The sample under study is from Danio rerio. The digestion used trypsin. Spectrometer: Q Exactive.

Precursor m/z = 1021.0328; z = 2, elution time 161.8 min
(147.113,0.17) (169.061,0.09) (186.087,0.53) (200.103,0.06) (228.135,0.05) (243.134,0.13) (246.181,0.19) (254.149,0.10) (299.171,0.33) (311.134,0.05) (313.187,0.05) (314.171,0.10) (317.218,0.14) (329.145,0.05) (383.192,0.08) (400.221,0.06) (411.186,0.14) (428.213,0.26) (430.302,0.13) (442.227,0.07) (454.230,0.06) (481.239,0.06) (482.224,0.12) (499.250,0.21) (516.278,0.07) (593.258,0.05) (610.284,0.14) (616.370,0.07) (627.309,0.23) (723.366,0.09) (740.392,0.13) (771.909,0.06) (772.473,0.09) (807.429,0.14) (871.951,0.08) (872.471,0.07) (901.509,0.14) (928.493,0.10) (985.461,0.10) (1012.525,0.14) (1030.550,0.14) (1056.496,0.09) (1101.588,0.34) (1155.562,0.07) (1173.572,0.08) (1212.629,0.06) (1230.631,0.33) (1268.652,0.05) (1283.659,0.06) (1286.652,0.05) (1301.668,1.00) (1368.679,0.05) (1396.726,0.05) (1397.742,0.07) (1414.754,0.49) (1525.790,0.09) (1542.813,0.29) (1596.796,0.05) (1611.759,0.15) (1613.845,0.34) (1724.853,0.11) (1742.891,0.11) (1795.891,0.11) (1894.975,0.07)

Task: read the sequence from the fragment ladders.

Neutral precursor mass: 2040.051 Da, from m/z 1021.0328 at charge 2+.

The y series is read from the C-terminus and starts from water plus a proton (19.018):
y1 147.113: +128.095 = K
y2 246.181: +99.068 = V
y3 317.218: +71.037 = A
y4 430.302: +113.084 = L/I
y(n) 616.370: +186.068 = a mass that would fit W, or A + D, or E + G
y(n) 772.473: +156.103 = R
y(n) 901.509: +129.036 = E
y(n) 1030.550: +129.041 = E
y(n) 1101.588: +71.038 = A
y(n) 1230.631: +129.043 = E
y(n) 1301.668: +71.037 = A
y(n) 1414.754: +113.086 = L/I
y(n) 1542.813: +128.059 = Q
y(n) 1613.845: +71.032 = A
y(n) 1742.891: +129.046 = E
Step from the last y ion to MH+: 298.17 = unidentified residues

b ladder (N-terminus first), start = proton (1.007):
b2 186.087: +185.080 = a mass that would fit A + N, or G + Q
b3 299.171: +113.084 = L/I
b4 428.213: +129.042 = E
b5 499.250: +71.037 = A
b6 627.309: +128.059 = Q
b7 740.392: +113.083 = L/I
b(n) 1611.759: +871.367 = unidentified residues
b(n) 1724.853: +113.094 = L/I
b(n) 1795.891: +71.038 = A
Step from the last b ion to MH+ less water: 227.16 = a mass that would fit A + R, or K + V

Combined: [185.080 Da]LEAQLAEAEER[186.068 Da]LAVK. These steps give only the mass of each gap. I and L are not distinguished.

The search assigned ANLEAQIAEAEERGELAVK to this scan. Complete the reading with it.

AN accounts for the 185.080 gap (calc. 185.080).
GE accounts for the 186.068 gap (calc. 186.064).
The peptide's calculated mass is 2040.049 Da.

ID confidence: confident, 99%
Assignments: 147.113 (y1), 169.061 (b2-NH3), 186.087 (b2), 200.103 (int. AQ), 228.135 (int. NL), 243.134 (int. LE), 246.181 (y2), 299.171 (b3), 311.134 (int. EAQ-H2O), 313.187 (int. AQI), 314.171 (int. LEA), 317.218 (y3), 329.145 (int. EAQ), 400.221 (a4), 411.186 (b4-NH3), 428.213 (b4), 430.302 (y4), 442.227 (int. LEAQ), 481.239 (b5-H2O), 482.224 (b5-NH3), 499.250 (b5), 610.284 (b6-NH3), 616.370 (y6), 627.309 (b6), 723.366 (b7-NH3), 740.392 (b7), 771.909 (y14²⁺), 772.473 (y7), 807.429 (y15²⁺), 871.951 (y16²⁺), 901.509 (y8), 928.493 (y17²⁺), 1012.525 (parent-NH3²⁺), 1030.550 (y9), 1101.588 (y10), 1212.629 (y11-H2O), 1230.631 (y11), 1283.659 (y12-H2O), 1301.668 (y12), 1414.754 (y13), 1525.790 (y14-NH3), 1542.813 (y14), 1611.759 (b15), 1613.845 (y15), 1724.853 (b16), 1742.891 (y16), 1795.891 (b17)